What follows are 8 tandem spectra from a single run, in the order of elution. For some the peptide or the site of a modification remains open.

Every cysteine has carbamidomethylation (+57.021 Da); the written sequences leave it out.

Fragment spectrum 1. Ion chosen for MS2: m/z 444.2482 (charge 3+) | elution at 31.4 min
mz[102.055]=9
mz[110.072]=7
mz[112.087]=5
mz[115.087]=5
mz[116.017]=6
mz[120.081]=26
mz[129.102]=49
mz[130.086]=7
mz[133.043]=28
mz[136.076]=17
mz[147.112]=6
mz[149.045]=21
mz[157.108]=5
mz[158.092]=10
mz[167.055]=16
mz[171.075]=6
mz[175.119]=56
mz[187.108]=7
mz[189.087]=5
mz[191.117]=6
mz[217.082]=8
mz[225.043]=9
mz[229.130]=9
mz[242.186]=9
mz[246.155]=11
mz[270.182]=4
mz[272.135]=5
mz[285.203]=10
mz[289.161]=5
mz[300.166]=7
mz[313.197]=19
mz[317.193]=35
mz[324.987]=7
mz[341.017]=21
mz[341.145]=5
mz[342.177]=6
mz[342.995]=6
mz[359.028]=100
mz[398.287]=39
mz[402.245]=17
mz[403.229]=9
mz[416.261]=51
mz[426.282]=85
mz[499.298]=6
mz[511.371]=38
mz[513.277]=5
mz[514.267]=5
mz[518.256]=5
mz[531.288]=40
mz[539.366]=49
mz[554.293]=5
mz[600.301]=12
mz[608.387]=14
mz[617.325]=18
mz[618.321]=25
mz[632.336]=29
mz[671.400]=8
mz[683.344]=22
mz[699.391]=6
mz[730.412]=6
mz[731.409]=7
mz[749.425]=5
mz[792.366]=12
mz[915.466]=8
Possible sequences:
#1 RGVLLCTDVAAR: firm
Elemental formula: C55H99N19O17S
Calculated mass: 1329.7187 Da
Share of listed intensity explained: 53%
Protein's organism: Homo sapiens
Peaks accounted for: 112.087 (R-NH3 immonium) | 133.043 (C(cam) immonium) | 157.108 (y1-H2O) | 158.092 (y1-NH3) | 175.119 (y1) | 189.087 (TD-CO internal) | 217.082 (TD internal) | 229.130 (y2-NH3) | 246.155 (y2) | 270.182 (GVL internal) | 285.203 (a3) | 300.166 (y3-NH3) | 313.197 (b3) | 317.193 (y3) | 398.287 (a4) | 416.261 (y4) | 426.282 (b4) | 511.371 (a5) | 513.277 (y5-H2O) | 531.288 (y5) | 539.366 (b5) | 632.336 (y6) | 671.400 (a6) | 699.391 (b6) | 792.366 (y7) | 915.466 (b8)

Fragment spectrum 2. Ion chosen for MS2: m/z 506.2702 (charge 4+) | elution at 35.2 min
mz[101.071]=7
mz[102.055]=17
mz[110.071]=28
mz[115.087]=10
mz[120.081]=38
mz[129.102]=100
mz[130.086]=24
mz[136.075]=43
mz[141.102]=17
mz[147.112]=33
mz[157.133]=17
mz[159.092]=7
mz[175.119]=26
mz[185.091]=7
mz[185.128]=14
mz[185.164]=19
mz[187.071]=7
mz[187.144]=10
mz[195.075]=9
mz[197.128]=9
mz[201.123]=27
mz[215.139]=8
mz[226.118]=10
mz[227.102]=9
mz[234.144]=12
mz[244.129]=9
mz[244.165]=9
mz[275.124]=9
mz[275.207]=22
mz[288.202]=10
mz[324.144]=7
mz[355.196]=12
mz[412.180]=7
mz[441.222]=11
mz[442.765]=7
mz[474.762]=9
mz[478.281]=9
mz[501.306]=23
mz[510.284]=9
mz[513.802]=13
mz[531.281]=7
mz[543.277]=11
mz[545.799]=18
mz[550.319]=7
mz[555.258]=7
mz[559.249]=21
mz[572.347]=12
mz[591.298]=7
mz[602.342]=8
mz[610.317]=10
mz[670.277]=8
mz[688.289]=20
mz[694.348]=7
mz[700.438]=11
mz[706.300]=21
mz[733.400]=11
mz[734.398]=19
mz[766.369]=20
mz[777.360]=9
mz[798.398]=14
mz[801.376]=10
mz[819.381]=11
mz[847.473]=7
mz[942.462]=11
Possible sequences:
#1 EFKGDEILAATM[+15.9949]KAPEKK: firm
Elemental formula: C89H148N22O29S
Calculated mass: 2021.0503 Da
Share of listed intensity explained: 49%
Protein's organism: Homo sapiens
Peaks accounted for: 102.055 (a1) | 120.081 (F immonium) | 129.102 (y1-H2O) | 130.086 (y1-NH3) | 147.112 (y1) | 226.118 (AAT-H2O internal) | 244.129 (AAT internal) | 275.207 (y2) | 355.196 (PEK internal) | 442.765 (y8-CH4SO 2+) | 474.762 (y8 2+) | 478.281 (y9-CH4SO 2+) | 501.306 (y4) | 510.284 (y9 2+) | 513.802 (y10-CH4SO 2+) | 545.799 (y10 2+) | 559.249 (b5-H2O) | 572.347 (y5) | 602.342 (y11 2+) | 688.289 (b6-H2O) | 700.438 (y6) | 706.300 (b6) | 801.376 (b7-H2O) | 819.381 (b7) | 847.473 (y7)

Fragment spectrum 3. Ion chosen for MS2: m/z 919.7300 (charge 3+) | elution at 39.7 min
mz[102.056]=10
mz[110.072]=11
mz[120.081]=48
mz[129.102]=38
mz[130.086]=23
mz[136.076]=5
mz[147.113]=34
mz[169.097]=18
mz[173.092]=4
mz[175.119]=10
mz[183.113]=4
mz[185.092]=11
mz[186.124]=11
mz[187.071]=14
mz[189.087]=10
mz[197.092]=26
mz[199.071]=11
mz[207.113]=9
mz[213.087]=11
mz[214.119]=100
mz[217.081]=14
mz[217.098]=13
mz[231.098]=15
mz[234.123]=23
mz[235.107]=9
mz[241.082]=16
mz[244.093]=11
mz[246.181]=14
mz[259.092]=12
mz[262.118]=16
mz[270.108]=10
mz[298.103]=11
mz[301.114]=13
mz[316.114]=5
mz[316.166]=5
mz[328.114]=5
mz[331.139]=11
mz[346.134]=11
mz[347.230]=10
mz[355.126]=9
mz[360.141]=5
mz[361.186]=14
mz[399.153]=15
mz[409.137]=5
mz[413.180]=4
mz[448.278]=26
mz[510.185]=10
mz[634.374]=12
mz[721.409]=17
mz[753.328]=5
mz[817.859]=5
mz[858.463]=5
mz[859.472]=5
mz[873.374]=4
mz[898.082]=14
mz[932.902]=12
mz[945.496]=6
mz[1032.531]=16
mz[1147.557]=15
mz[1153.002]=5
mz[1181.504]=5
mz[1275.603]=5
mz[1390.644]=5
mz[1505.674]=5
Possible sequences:
#1 VNFSEEGETEEDDQDSSHSSVTTVK selected as M+1: good
Elemental formula: C111H170N30O52
Calculated mass: 2755.1580 Da
Share of listed intensity explained: 80%
Protein's organism: Homo sapiens
Peaks accounted for: 102.056 (E immonium) | 110.072 (H immonium) | 120.081 (F immonium) | 129.102 (y1-H2O) | 130.086 (y1-NH3) | 147.113 (y1) | 186.124 (a2) | 187.071 (EG internal) | 189.087 (SE-CO internal) | 197.092 (b2-NH3) | 199.071 (SE-H2O internal) | 207.113 (FS-CO internal) | 213.087 (ET-H2O internal) | 214.119 (b2) | 217.081 (SE internal) | 217.098 (FS-H2O internal) | 231.098 (ET internal) | 234.123 (NF-CO internal) | 235.107 (FS internal) | 241.082 (EE-H2O internal) | 244.093 (DQ internal) | 246.181 (y2) | 259.092 (EE internal) | 262.118 (NF internal) | 298.103 (EEG-H2O internal) | 316.114 (EEG internal) | 347.230 (y3) | 360.141 (ETE internal) | 361.186 (b3) | 448.278 (y4) | 634.374 (y6) | 721.409 (y7) | 753.328 (y14 2+) | 817.859 (y15 2+) | 858.463 (y8) | 859.472 (y8 13C) | 873.374 (y16-H2O 2+) | 932.902 (y17 2+) | 945.496 (y9) | 1032.531 (y10) | 1147.557 (y11) | 1275.603 (y12) | 1390.644 (y13) | 1505.674 (y14)

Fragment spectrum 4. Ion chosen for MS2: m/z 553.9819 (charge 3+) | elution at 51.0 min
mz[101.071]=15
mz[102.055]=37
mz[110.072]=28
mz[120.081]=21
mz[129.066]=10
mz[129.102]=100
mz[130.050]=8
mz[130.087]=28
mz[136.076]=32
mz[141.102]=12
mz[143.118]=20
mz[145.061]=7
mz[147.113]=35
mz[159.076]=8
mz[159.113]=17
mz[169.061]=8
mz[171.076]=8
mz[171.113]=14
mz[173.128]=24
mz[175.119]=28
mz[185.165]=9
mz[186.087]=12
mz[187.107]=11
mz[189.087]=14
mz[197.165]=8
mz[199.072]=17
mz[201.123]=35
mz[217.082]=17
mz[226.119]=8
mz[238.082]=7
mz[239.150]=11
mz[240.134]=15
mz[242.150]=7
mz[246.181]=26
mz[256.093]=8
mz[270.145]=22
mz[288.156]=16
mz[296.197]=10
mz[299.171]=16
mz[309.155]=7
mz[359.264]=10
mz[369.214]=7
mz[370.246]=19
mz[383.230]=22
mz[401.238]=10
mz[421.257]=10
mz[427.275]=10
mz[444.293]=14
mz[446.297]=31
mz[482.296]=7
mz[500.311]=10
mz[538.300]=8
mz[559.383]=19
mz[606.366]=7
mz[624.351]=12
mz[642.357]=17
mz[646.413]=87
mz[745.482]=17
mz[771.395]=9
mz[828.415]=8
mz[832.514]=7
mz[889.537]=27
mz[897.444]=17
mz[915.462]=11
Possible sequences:
#1 KQLGQSEGSVSLSLVK: firm
Elemental formula: C71H126N20O25
Calculated mass: 1658.9203 Da
Share of listed intensity explained: 58%
Protein's organism: Homo sapiens
Peaks accounted for: 101.071 (Q immonium) | 102.055 (E immonium) | 120.081 (b2-H2O 2+) | 129.102 (y1-H2O) | 130.087 (y1-NH3) | 147.113 (y1) | 239.150 (b2-H2O) | 240.134 (b2-NH3) | 246.181 (y2) | 270.145 (SLS-H2O internal) | 288.156 (SLS internal) | 299.171 (QLG internal) | 359.264 (y3) | 370.246 (b3) | 401.238 (SLSL internal) | 446.297 (y4) | 538.300 (b5-NH3) | 559.383 (y5) | 624.351 (b6-H2O) | 642.357 (b6) | 646.413 (y6) | 745.482 (y7) | 771.395 (b7) | 828.415 (b8) | 832.514 (y8) | 889.537 (y9) | 897.444 (b9-H2O) | 915.462 (b9)

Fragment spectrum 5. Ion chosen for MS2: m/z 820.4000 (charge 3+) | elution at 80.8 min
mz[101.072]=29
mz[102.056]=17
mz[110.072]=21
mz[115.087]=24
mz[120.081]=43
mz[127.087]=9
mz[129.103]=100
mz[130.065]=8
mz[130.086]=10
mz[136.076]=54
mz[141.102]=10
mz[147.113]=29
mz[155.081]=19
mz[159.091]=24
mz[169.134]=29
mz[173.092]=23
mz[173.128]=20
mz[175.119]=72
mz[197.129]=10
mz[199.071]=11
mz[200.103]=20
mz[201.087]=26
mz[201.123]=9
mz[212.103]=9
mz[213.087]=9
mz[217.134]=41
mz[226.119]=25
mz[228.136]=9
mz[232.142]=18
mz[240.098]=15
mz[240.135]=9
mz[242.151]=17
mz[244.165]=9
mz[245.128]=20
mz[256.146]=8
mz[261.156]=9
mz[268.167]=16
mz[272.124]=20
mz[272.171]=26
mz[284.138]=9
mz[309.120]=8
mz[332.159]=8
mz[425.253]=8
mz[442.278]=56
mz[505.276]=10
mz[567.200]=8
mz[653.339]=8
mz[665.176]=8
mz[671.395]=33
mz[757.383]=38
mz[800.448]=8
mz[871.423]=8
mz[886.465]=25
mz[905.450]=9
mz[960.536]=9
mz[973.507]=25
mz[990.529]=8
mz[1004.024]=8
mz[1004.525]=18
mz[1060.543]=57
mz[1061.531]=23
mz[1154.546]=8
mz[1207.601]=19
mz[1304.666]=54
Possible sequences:
#1 TGKQEAQAGPWPFSSSQTQPAVR selected as M+1: fair
#2 TGKQEAQ[+0.9840]AGPWPFSSSQTQPAVR: speculative
#3 TGKQ[+0.9840]EAQAGPWPFSSSQTQPAVR: speculative
Protein's organism: Homo sapiens
Peaks accounted for under the best match: 101.072 (Q immonium) | 102.056 (E immonium) | 120.081 (F immonium) | 159.091 (W immonium) | 175.119 (y1) | 226.119 (AGP internal) | 268.167 (PAV internal) | 332.159 (PFS internal) | 425.253 (y4-NH3) | 442.278 (y4) | 671.395 (y6) | 871.423 (b9) | 886.465 (y8) | 973.507 (y9) | 1060.543 (y10) | 1154.546 (b11) | 1207.601 (y11) | 1304.666 (y12)

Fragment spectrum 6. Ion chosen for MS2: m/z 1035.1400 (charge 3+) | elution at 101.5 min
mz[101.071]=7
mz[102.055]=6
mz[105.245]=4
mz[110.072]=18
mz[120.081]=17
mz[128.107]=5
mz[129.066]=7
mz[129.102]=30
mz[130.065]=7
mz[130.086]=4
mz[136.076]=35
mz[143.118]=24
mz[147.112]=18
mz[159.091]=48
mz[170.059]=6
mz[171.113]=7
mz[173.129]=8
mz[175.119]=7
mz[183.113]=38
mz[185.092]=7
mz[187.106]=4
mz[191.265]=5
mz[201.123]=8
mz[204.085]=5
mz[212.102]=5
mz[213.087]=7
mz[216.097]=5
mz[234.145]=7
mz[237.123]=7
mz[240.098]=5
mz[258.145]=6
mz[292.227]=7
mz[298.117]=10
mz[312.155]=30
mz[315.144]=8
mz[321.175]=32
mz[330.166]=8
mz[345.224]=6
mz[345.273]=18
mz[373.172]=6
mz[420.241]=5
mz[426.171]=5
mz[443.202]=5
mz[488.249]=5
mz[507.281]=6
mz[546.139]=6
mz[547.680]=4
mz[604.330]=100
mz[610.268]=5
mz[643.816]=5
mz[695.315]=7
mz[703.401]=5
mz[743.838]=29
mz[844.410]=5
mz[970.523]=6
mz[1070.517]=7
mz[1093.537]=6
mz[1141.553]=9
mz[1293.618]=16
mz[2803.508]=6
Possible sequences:
#1 VTEWQQTYTYDSGIHSGANTCVPSVSSK selected as M+1: tentative
#2 VTEWQQ[+0.9840]TYTYDSGIHSGANTCVPSVSSK: speculative
#3 VTEWQ[+0.9840]QTYTYDSGIHSGANTCVPSVSSK: speculative
Protein's organism: Homo sapiens
Peaks accounted for under the best match: 101.071 (Q immonium) | 102.055 (E immonium) | 110.072 (H immonium) | 129.066 (GA internal) | 129.102 (y1-H2O) | 130.086 (y1-NH3) | 136.076 (Y immonium) | 143.118 (GI-CO internal) | 147.112 (y1) | 159.091 (W immonium) | 171.113 (GI internal) | 173.129 (a2) | 183.113 (b2-H2O) | 185.092 (PS internal) | 187.106 (SV internal) | 201.123 (b2) | 216.097 (NT internal) | 234.145 (y2) | 258.145 (SGI internal) | 312.155 (b3-H2O) | 315.144 (WQ internal) | 321.175 (y3) | 330.166 (b3) | 373.172 (DSGI internal) | 420.241 (y4) | 443.202 (WQQ internal) | 507.281 (y5) | 604.330 (y6) | 703.401 (y7) | 844.410 (y17 2+) | 1293.618 (y13)

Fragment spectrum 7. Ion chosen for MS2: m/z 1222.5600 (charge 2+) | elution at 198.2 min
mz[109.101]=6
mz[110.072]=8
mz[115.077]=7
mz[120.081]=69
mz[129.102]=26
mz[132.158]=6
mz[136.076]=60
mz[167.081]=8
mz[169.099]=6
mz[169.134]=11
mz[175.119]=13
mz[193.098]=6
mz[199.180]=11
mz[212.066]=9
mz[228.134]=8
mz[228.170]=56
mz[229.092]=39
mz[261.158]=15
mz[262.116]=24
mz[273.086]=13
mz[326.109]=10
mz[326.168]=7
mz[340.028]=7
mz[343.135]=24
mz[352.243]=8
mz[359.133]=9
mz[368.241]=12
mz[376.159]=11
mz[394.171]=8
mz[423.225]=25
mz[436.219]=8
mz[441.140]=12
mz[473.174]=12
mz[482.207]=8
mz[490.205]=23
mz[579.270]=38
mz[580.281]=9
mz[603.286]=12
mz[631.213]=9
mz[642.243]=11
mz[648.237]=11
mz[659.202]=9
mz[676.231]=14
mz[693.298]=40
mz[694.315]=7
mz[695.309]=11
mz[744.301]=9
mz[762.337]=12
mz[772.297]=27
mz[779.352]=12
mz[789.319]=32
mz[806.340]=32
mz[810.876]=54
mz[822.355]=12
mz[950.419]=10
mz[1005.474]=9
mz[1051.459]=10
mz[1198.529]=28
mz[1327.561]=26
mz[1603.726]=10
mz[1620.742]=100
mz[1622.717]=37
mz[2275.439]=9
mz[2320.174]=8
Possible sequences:
#1 GYFNNN[+0.9840]IPPVEFTQENPFCR: speculative
#2 GYFNN[+0.9840]NIPPVEFTQENPFCR: speculative
#3 GYFNNNIPPVEFTQENPFCR selected as M+1: speculative
Protein's organism: Homo sapiens
Peaks accounted for under the best match: 120.081 (F immonium) | 136.076 (Y immonium) | 175.119 (y1) | 193.098 (a2) | 229.092 (NN internal) | 262.116 (FN internal) | 326.168 (N[+0.9840]IP internal) | 376.159 (FNN internal) | 423.225 (N[+0.9840]IPP internal) | 482.207 (b4) | 579.270 (y4) | 806.340 (b7-H2O) | 810.876 (y13 2+) | 822.355 (y6) | 950.419 (y7) | 1051.459 (y8) | 1198.529 (y9) | 1327.561 (y10) | 1603.726 (y13-NH3) | 1620.742 (y13)

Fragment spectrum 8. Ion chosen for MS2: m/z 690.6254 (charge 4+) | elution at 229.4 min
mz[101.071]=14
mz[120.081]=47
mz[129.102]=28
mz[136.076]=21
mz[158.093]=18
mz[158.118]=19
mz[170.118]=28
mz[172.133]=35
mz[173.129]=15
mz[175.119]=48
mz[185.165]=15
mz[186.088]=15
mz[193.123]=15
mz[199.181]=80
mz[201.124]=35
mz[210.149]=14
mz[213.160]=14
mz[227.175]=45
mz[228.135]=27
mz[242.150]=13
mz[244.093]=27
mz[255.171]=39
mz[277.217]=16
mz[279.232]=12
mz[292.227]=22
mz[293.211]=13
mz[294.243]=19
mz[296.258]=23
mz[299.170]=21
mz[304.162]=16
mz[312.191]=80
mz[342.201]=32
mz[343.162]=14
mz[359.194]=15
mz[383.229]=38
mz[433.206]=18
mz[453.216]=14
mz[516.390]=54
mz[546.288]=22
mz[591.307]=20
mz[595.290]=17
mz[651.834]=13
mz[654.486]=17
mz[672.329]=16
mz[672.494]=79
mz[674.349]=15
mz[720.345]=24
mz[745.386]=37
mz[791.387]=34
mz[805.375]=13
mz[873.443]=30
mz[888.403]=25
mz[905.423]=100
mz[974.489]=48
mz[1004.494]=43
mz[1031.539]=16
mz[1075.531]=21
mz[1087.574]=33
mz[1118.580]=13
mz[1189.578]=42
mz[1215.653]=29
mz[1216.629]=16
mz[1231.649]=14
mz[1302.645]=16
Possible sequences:
#1 ILDLGFEKDITVILNAVNAECQKR: firm
Elemental formula: C121H203N33O38S
Calculated mass: 2758.4688 Da
Share of listed intensity explained: 40%
Protein's organism: Homo sapiens
Peaks accounted for: 101.071 (Q immonium) | 120.081 (F immonium) | 158.093 (y1-NH3) | 175.119 (y1) | 199.181 (a2) | 227.175 (b2) | 299.170 (LNA internal) | 342.201 (b3) | 433.206 (DLGF internal) | 453.216 (y7 2+) | 591.307 (y4) | 595.290 (y10 2+) | 651.834 (y11 2+) | 720.345 (y5) | 791.387 (y6) | 888.403 (y7-NH3) | 905.423 (y7) | 1004.494 (y8) | 1031.539 (b9) | 1075.531 (y9) | 1189.578 (y10) | 1302.645 (y11)

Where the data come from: The sample was taken from Homo sapiens. Recorded for this sample: strain: primary human umbilical vein endothelial cells (HUVEC); material: cells; extract: nuclear protein fraction; treatment: untreated control; method: Q Exactive, data-dependent label-free. Digested with trypsin. The fragmentation method was HCD.